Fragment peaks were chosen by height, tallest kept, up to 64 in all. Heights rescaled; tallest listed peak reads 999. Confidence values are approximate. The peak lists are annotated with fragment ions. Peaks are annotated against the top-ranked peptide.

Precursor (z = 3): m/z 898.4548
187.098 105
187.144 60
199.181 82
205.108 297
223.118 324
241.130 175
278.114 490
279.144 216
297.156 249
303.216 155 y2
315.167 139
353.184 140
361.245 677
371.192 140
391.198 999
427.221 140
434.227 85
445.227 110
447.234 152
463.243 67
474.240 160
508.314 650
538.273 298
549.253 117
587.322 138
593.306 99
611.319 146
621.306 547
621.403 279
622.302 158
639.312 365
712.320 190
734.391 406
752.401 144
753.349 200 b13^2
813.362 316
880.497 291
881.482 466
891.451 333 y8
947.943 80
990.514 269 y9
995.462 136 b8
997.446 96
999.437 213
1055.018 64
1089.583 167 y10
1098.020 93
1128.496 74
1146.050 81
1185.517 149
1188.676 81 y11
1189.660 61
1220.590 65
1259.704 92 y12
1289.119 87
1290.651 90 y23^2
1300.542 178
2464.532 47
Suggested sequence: LQYHMANHPNDIAVVVGSITDDKR
Confidence in the match: fairly confident, 90%
Other candidates: n/a
Modifications: none; Error: +1.3 ppm; Share of listed intensity explained: 12%; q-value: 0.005; Protein: 60S ribosomal protein L18-2, putative (PF3D7_1341300, C0H5G3); Location: 67-90; Observed mass: 2692.343 Da

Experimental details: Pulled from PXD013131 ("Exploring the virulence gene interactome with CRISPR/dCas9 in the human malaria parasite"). The sample material stems from Plasmodium falciparum 3D7. Recorded for this sample: strain: 3D7. Protease used: trypsin. Tandem mass spectra were obtained on Q Exactive HF-X by means of HCD fragmentation.